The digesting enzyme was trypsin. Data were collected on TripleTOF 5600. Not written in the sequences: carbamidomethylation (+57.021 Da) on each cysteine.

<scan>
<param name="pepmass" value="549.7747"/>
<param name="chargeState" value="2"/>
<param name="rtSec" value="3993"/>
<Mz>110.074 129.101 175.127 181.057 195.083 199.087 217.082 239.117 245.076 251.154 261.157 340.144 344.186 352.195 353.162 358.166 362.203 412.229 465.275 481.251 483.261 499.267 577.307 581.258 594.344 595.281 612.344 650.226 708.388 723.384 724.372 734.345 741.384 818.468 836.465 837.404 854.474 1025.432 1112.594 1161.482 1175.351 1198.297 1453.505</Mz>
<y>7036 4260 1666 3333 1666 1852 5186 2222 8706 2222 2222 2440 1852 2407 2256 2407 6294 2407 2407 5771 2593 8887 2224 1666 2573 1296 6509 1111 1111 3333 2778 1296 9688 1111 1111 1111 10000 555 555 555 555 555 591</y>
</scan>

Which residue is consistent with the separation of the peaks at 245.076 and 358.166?
A difference of 113.090 is observed; it matches leucine or isoleucine (L/I), residue mass 113.084.

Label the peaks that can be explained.
261.157: y2
362.203: y3
499.267: y4
612.344: y5
741.384: y6
854.474: y7
245.076: b2
358.166: b3
129.101: y1-H2O
344.186: y3-H2O
481.251: y4-H2O
594.344: y5-H2O
723.384: y6-H2O
724.372: y6-NH3
836.465: y7-H2O
483.261: y8-H2O^2
340.144: b3-H2O
217.082: a2
352.195: internal-IHT
110.074: Imm-H

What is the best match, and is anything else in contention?
DELEIHTNK, 0.99

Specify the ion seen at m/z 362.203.
Peak m/z 362.203 -> y3: the last 3 residues (TNK), charge 1+.

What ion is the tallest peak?
The peak at m/z 854.474 is the ion y7, which here means the last 7 residues (LEIHTNK), charge 1+.

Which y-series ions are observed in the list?
y2, y3, y4, y5, y6 and y7.